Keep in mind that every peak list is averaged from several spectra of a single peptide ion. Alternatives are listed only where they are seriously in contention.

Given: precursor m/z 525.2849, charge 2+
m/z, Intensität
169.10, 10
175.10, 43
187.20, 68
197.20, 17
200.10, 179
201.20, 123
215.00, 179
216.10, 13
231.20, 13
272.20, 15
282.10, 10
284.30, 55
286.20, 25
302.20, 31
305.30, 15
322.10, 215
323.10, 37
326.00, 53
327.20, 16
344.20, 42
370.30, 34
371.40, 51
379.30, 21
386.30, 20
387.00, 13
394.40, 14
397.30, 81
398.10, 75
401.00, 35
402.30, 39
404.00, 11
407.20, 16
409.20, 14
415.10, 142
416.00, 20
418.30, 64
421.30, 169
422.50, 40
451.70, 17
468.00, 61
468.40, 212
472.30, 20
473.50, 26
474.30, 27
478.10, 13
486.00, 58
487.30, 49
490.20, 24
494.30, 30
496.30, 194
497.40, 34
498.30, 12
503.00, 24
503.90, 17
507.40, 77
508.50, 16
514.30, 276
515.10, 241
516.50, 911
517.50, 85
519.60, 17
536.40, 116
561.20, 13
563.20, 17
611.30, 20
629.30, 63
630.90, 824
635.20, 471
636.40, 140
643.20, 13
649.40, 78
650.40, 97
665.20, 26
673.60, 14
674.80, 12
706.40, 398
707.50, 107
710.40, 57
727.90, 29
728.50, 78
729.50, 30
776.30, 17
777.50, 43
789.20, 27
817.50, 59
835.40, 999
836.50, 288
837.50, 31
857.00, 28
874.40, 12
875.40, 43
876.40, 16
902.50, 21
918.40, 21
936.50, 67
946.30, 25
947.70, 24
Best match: LTEAVDVFR, secure, 99%
Modified residues: none | Formula: C47H76N12O15 | Calculated monoisotopic mass: 1048.5553 Da | Share of listed intensity explained: 59% | Bond coverage: 8 of 8 | Organism: Escherichia coli | Order taken from the database: none
Annotation: {"175.10": "y1+", "322.10": "y2+", "421.30": "y3+", "536.40": "y4+", "635.20": "y5+", "706.40": "y6+", "835.40": "y7+", "936.50": "y8+", "215.00": "b2+", "344.20": "b3+", "415.10": "b4+", "514.30": "b5+", "629.30": "b6+", "728.50": "b7+", "875.40": "b8+", "817.50": "y7-H2O+", "918.40": "y8-H2O+", "397.30": "b4-H2O+", "496.30": "b5-H2O+", "710.40": "b7-H2O+", "187.20": "a2+", "516.50": "precursor-H2O++", "416.00": "b4+ isotope", "497.40": "b5-H2O+ isotope", "707.50": "y6+ isotope", "729.50": "b7+ isotope", "836.50": "y7+ isotope", "876.40": "b8+ isotope"}

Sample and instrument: This sample is of Escherichia coli origin. Fragmentation type: CID. Expect fragment mass errors of up to 0.5 m/z.